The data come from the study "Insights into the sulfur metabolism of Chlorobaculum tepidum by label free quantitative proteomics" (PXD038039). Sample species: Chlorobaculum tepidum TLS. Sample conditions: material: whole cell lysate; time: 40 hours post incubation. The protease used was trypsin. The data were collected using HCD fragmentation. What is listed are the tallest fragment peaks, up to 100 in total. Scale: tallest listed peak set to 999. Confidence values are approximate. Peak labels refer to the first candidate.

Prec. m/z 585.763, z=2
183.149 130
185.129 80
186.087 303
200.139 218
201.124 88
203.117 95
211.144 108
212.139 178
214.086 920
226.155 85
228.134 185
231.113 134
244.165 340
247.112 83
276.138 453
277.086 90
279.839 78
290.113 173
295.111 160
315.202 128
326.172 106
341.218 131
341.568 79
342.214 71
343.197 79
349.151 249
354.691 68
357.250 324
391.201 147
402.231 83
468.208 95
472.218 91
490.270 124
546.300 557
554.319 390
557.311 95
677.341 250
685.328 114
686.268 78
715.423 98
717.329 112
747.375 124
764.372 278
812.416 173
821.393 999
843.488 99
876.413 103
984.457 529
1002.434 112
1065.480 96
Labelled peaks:
mz,ion
244.165,y2
391.201,y3
490.270,y4
747.375,y7
876.413,y8
295.111,b2
226.155,y2-H2O
812.416,y8-CH4SO
231.113,b2-CH4SO
Possible peptides:
1. FM[Oxidation]EDAAVM[Oxidation]KP, 0.90
Molecular formula: C50H79N11O17S2
Calculated mass: 1169.5097 Da
Share of listed intensity explained: 14%
Order not fixed by the main ion series: F1-M2, D4-A6, K9-P10
Probably co-isolated: NAYGSMGGGSLR (2+), giving b2 186.087, b3 349.151, y6 546.300, y7 677.341, y8 764.372, y9 821.393, y10 984.457